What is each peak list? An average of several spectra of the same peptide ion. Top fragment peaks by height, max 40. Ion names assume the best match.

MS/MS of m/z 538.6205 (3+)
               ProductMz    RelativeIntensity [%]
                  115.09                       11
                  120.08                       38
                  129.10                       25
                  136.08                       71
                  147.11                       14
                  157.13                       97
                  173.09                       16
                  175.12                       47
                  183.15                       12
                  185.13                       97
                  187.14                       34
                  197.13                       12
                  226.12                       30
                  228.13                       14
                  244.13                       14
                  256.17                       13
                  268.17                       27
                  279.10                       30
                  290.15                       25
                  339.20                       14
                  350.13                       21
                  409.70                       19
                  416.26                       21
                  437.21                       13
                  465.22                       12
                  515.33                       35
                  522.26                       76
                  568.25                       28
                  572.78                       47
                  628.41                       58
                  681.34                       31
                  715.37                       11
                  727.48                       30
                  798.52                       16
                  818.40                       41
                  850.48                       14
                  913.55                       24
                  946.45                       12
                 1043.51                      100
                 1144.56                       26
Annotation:
y1 +R: 175.12
y2 +N[Deamidated]: 290.15
y3 +F: 437.21
y4 +M: 568.25
y5 +L: 681.34
y6 +H: 818.40
y6++: 409.70
y7 +Q: 946.45
y8 +P: 1043.51
y8++: 522.26
y9 +T: 1144.56
y9++: 572.78
y12++ +ATI: 715.37
b2 +LA: 185.13
b3 +A: 256.17
y7-NH3++: 465.22
b4-H2O: 339.20
a2: 157.13
int AT: 173.09
int PQ: 226.12
int AAT: 244.13
immonium F: 120.08
Shortlist:
1. LAATITPQHLMFN[Deamidated]R: 99%
Modifications: deamidation on N13 | Calculated mass: 1612.8395 Da | Cleavages seen: 11 of 13 | Protein: Dihydroorotase (pyrC, P05020) | Species: Escherichia coli

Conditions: Sample source (organism): Escherichia coli. These are HCD spectra.